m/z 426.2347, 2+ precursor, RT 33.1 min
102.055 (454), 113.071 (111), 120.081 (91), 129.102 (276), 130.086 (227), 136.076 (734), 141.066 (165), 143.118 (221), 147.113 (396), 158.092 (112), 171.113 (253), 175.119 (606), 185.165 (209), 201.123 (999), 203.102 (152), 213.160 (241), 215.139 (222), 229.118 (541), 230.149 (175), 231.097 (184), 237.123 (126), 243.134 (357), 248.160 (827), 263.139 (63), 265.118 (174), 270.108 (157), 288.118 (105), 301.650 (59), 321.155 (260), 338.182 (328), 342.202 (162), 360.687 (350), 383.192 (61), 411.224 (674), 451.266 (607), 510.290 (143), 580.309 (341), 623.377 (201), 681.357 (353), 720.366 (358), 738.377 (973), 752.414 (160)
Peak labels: {"175.119": "y1", "338.182": "y2", "451.266": "y3", "580.309": "y4", "681.357": "y5", "738.377": "y6", "171.113": "b2", "158.092": "y1-NH3", "321.155": "y2-NH3", "720.366": "y6-H2O", "360.687": "y6-H2O^2", "383.192": "b4-H2O", "143.118": "a2", "203.102": "int TE-CO", "215.139": "int EL-CO", "231.097": "int TE", "243.134": "int EL", "270.108": "int GTE-H2O", "288.118": "int GTE", "102.055": "Imm-E", "136.076": "Imm-Y"}
Putative IDs:
1. LGTELYR	confident
Chemical formula: C38H62N10O12
Calculated mass: 850.4549 Da
Mass error: -0.0 ppm
Share of listed intensity explained: 54%
Cleavages seen: 6 of 6
Protein match: Photosystem I reaction center subunit XII (psaM, Q5MZZ8)
Position in protein: 23-29
Taxon: Synechococcus sp.
Precursor neutral mass: 850.455 Da
Stretches of unproven order: none

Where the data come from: Sample species: Synechococcus elongatus PCC 7942 = FACHB-805. Recorded for this sample: strain: PCC 7942; material: isolated thylakoid membranes; genotype: wild type; medium: BG11; treatment: growth light (40 µmol photons m-2 s-1); time: 14 days. Digest: trypsin. Instrument: Q Exactive.